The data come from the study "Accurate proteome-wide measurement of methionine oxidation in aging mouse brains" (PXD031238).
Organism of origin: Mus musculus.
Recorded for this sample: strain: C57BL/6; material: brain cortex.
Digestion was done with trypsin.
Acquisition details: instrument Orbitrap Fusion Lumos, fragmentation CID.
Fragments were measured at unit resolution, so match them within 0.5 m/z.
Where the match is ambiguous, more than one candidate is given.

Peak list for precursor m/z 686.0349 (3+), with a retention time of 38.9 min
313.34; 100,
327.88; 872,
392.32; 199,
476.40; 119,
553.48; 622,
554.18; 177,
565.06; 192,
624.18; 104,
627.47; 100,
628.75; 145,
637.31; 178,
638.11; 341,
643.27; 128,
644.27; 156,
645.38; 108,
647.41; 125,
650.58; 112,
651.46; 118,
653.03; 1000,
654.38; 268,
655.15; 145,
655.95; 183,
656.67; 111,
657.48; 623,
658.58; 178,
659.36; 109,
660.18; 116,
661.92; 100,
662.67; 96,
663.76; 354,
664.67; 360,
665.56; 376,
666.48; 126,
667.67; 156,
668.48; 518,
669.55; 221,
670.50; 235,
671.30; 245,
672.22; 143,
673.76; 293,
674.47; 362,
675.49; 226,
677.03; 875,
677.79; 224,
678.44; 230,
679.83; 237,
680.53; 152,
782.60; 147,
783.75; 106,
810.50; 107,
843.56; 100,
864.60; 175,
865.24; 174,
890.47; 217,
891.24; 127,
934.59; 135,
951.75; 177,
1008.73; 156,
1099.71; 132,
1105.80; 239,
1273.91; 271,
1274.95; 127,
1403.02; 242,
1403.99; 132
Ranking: {"RREPDEPAPPEVLLQPGR": 0.90}
Molecular formula: C89H146N28O28
Calculated monoisotopic mass: 2055.0861 Da
Precursor error: -1.6 ppm
Bonds covered: 7 of 17
Precursor neutral mass: 2055.083 Da
Stretches of unproven order: E3-D5, P7-A8, P10-E11, V12-Q15, P16-R18
Annotation: 782.60: y7; 1008.73: y9 +PE; 1105.80: y10 +P; 553.48: y10^2; 1273.91: y12 +PA; 1403.02: y13 +E; 313.34: b2 +RR; 654.38: b5 +EPD; 327.88: b5^2; 951.75: b8 +EPA; 476.40: b8^2; 864.60: b15^2; 665.56: y6-H2O; 934.59: b8-NH3; 680.53: precursor-H2O^3; 666.48: y6-H2O 13C; 1274.95: y12 13C; 1403.99: y13 13C